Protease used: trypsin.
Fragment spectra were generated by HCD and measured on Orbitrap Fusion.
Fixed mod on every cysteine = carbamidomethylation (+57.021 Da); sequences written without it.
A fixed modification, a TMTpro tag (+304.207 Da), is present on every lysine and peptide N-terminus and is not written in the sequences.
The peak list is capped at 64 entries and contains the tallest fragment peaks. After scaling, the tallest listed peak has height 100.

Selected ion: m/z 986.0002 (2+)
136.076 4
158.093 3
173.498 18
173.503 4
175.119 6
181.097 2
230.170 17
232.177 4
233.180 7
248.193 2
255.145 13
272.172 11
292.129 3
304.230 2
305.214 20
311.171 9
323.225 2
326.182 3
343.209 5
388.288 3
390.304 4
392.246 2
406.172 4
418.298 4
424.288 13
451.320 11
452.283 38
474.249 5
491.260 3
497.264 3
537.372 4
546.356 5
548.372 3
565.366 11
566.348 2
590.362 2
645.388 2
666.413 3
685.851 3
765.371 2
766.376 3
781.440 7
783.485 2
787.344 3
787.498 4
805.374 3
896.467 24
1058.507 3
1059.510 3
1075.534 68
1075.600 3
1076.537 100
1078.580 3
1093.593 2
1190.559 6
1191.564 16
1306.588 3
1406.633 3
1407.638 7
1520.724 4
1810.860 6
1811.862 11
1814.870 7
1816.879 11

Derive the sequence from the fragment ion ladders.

The 2+ precursor at m/z 986.0002 corresponds to a neutral mass of 1969.986 Da.

y ladder, starting at 19.018 for water plus a proton, read from the C-terminus:
y1 175.119: +156.101 = R
y2 272.172: +97.053 = P
y3 343.209: +71.037 = A
y4 474.249: +131.040 = M
y6 765.371: +291.122 = a gap consistent with Q + Y
y ion 1075.534: +310.163 = unidentified residues
y ion 1190.559: +115.025 = D
y ion 1406.633: +216.074 = a gap consistent with D + T, or E + S
From the last y ion to the intact peptide (MH+): 564.36 = a gap consistent with F + L/I, after taking off the terminal +304.21

Start at 1.007 (a proton) and follow the b series from the N-terminus:
b1 452.283: +451.276 = F with the terminal +304.21
b2 565.366: +113.083 = L/I
b3 666.413: +101.047 = T
b4 781.440: +115.027 = D
b5 896.467: +115.027 = D

The steps fix FLTDD<310.163><291.122>MAPR, where a mass stands for residues that they leave open. L = Leu or Ile.

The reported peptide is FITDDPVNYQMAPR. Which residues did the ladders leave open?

PVN weighs 310.164, for the gap of 310.163.
YQ weighs 291.122, for the gap of 291.122.
The peptide's calculated mass is 1969.989 Da.

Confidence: 99%
Peaks accounted for: y9 (1075.534) | b1 (452.283) | b5 (896.467) | whole tag (305.214) | y2-17 (255.145) | a1 (424.288) | y2 (272.172) | b2 (565.366) | internal PVN (311.171) | b4 (781.440) | y10 (1190.559) | y1 (175.119) | y3 (343.209) | y4 (474.249) | a2 (537.372) | Y immonium (136.076) | internal NYQ (406.172) | y3-17 (326.182) | internal YQ (292.129) | b3 (666.413) | y9-17 13C (1059.510) | y12 (1406.633) | y9-17 (1058.507) | y1-17 (158.093) | y6 (765.371)